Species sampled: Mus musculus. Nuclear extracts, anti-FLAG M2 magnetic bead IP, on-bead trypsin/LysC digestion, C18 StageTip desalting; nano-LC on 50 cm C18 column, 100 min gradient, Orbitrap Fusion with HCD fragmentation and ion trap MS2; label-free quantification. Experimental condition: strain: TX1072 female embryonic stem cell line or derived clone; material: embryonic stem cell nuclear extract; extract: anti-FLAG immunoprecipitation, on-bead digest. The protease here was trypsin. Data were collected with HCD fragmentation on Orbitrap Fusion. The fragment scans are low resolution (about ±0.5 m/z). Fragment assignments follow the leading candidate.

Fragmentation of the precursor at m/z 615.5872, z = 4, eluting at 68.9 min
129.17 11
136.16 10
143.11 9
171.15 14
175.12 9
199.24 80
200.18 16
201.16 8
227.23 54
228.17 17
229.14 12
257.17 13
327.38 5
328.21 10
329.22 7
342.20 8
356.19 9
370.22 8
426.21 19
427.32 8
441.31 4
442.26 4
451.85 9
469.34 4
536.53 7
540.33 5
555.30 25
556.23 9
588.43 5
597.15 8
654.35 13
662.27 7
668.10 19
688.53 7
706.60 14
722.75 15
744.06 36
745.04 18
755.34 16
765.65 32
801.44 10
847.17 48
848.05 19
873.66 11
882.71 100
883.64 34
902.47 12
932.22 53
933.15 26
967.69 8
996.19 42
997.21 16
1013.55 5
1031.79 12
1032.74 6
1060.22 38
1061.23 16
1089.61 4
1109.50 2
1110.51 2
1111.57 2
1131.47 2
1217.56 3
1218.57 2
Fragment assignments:
175.12	y1 +R
426.21	y4 +GGH
555.30	y5 +E
654.35	y6 +V
755.34	y7 +T
902.47	y8 +F
451.85	y8 2+
1217.56	y11 +ESV
765.65	y14 2+ +GVR
847.17	y15 2+ +Y
882.71	y16 2+ +A
932.22	y17 2+ +V
967.69	y18 2+ +A
996.19	y19 2+ +G
1031.79	y20 2+ +A
1060.22	y21 2+ +G
227.23	b2 +LL
873.66	y16-H2O 2+
199.24	a2
136.16	imm. Y
427.32	y4 13C
556.23	y5 13C
1218.57	y11 13C
Peptide: LLLGAGAVAYGVRESVFTVEGGHR via the M+1 peak [90%]
Modified residues: none
Elemental formula: C110H176N32O32
Bonds covered: 16 of 23
Precursor neutral mass: 2458.320 Da (M+1 peak)